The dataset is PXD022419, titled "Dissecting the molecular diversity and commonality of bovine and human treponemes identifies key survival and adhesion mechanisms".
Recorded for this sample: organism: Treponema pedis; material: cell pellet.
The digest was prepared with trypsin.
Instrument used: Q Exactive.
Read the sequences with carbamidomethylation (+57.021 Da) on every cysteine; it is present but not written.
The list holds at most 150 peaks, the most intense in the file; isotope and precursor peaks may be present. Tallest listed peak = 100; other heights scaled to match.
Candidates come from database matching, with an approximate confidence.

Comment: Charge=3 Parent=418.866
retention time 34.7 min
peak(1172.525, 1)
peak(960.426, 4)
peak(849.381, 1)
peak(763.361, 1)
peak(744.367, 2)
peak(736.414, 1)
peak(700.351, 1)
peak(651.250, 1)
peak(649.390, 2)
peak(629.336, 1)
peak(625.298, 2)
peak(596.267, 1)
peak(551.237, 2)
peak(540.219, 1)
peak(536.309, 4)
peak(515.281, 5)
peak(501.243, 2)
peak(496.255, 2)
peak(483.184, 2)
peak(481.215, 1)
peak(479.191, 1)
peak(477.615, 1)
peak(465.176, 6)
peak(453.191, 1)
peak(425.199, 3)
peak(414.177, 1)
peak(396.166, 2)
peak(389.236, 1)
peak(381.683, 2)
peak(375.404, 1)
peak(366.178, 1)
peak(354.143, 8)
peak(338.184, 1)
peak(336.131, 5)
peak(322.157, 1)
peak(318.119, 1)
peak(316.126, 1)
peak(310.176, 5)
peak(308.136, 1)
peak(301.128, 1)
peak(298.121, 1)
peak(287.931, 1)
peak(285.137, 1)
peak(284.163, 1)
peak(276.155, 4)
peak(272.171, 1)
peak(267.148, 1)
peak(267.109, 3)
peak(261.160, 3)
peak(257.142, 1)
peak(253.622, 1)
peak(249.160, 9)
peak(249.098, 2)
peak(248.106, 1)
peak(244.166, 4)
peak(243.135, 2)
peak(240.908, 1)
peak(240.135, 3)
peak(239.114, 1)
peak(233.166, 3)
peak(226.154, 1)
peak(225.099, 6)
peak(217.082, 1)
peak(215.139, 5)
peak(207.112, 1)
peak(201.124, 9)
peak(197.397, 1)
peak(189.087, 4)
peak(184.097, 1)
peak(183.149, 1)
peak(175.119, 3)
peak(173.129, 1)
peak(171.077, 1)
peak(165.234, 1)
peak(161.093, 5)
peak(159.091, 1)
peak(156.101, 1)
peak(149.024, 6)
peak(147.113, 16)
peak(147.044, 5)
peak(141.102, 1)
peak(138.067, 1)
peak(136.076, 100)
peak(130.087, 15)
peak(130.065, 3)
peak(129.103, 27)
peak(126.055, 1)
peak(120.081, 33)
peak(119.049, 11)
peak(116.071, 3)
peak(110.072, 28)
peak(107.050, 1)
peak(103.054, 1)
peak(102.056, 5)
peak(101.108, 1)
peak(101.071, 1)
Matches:
1. YLESHEWYK, 99%
Modified residues: none | Chemical formula: C60H79N13O17 | Calculated monoisotopic mass: 1253.5717 Da | Intensity explained: 63% | Bonds covered: 6 of 8 | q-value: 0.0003 | Order taken from the database: Y1-E3
Fragment matches:
- Imm-K, 101.108
- Imm-E, 102.056
- Imm-H, 110.072
- y1-H2O+, 129.103
- y1-NH3+, 130.087
- Imm-Y, 136.076
- y1+, 147.113
- Imm-W, 159.091
- int ES-CO, 189.087
- int LE-CO, 215.139
- int ES, 217.082
- int SH, 225.099
- int HE-CO, 239.114
- int LE, 243.135
- int HE-H2O, 249.098
- a2+, 249.160
- int HE, 267.109
- int EW-H2O, 298.121
- y2+, 310.176
- int EW, 316.126
- int ESH-H2O, 336.131
- int ESH, 354.143
- y5++, 381.683
- y6++, 425.199
- int HEW, 453.191
- int EWY, 479.191
- int ESHE, 483.184
- y3+, 496.255
- int SHEW, 540.219
- y4+, 625.298
- y6+, 849.381
- y7-H2O+, 960.426